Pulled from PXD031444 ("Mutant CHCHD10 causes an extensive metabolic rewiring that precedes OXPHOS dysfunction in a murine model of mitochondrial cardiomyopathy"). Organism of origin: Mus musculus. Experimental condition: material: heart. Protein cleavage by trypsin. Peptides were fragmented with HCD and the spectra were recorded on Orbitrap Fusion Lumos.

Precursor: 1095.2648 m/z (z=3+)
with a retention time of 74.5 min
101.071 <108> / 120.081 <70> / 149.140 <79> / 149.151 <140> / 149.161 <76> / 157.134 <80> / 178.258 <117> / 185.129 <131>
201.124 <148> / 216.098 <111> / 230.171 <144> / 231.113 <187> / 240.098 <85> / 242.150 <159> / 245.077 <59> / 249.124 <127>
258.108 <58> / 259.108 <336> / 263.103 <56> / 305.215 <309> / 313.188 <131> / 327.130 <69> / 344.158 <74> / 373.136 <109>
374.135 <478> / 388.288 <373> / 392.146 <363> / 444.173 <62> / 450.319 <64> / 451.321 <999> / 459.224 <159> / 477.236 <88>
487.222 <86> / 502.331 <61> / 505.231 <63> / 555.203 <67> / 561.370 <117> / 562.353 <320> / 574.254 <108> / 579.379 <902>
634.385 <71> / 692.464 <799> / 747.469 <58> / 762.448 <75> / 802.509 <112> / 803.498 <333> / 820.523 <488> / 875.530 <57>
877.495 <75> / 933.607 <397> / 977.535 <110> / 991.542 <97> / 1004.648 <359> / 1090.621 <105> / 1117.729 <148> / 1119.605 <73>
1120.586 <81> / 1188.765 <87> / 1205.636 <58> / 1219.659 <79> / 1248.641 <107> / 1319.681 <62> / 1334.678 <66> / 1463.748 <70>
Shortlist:
1) EFDISQQNSK(+304.21)IEDEQALALQLQK(+304.21) | fairly confident, 90%
Modified residues: a TMTpro tag on K10 and a TMTpro tag on K23
Chemical formula: C131[13C]14H237N33[15N]4O48
Matched intensity: 78%
Protein match: Myosin-6 (Myh6, Q02566)
Residues: 1086-1108
Observed mass: 3282.773 Da
Stretches of unproven order: E1-D3, S5-Q15
Assignments: 101.07 = imm. Q, 120.08 = imm. F, 157.13 = int AL-CO, 185.13 = int AL, 201.12 = int IS, 216.10 = int SQ, 240.10 = int EQ-H2O, 242.15 = int LQ, 245.08 = int ED, 249.12 = a2, 258.11 = int EQ, 259.11 = b2-H2O, 263.10 = int FD, 305.22 = cleaved tag, 313.19 = int QAL, 344.16 = int SQQ, 373.14 = int DEQ, 374.14 = b3-H2O, 392.15 = b3, 444.17 = int DEQA, 451.32 = y1, 477.24 = a4, 487.22 = b4-H2O, 505.23 = b4, 561.37 = y2-H2O, 562.35 = y2-NH3, 574.25 = b5-H2O, 579.38 = y2, 634.39 = int NSK(+304.21), 692.46 = y3, 747.47 = int NSK(+304.21)I, 762.45 = int QNSK(+304.21), 802.51 = y4-H2O, 803.50 = y4-NH3, 820.52 = y4, 933.61 = y5, 1004.65 = y6, 1117.73 = y7, 1188.77 = y8, 1463.75 = b10-H2O